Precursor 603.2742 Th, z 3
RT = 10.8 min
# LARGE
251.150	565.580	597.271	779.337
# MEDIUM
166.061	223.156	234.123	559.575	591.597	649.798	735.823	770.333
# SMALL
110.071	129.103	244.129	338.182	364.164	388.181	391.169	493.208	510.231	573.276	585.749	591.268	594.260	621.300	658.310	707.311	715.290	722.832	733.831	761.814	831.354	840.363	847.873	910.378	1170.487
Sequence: IHSGDKPYEC[+57.0215]KEC[+57.0215]GK 99%
Mods: carbamidomethylation on C10 and carbamidomethylation on C13
Chemical formula: C75H118N22O26S2
Precursor error: -1.2 ppm
Matched intensity: 86%
Observed mass: 1806.801 Da
Matched peaks: 779.337 y13^2, 565.580 y14^3, 597.271 prec-18^3, 251.150 b2, 735.823 y12^2, 649.798 y10^2, 770.333 y13-18^2, 223.156 a2, 585.749 y9^2, 1170.487 y9, 129.103 y1-18, 338.182 b3, 847.873 y14^2, 391.169 y6^2, 364.164 y3, 910.378 y7, 510.231 b5, 110.071 imm H, 707.311 y11^2, 621.300 y5, 722.832 b12^2, 658.310 b11^2, 594.260 b10^2, 388.181 int(SGDK), 831.354 b14^2, 244.129 int(DK), 493.208 y4

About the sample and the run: Conditions of this sample: run type: standard. Fragmentation technique: HCD. Sample: chemically synthesised peptides.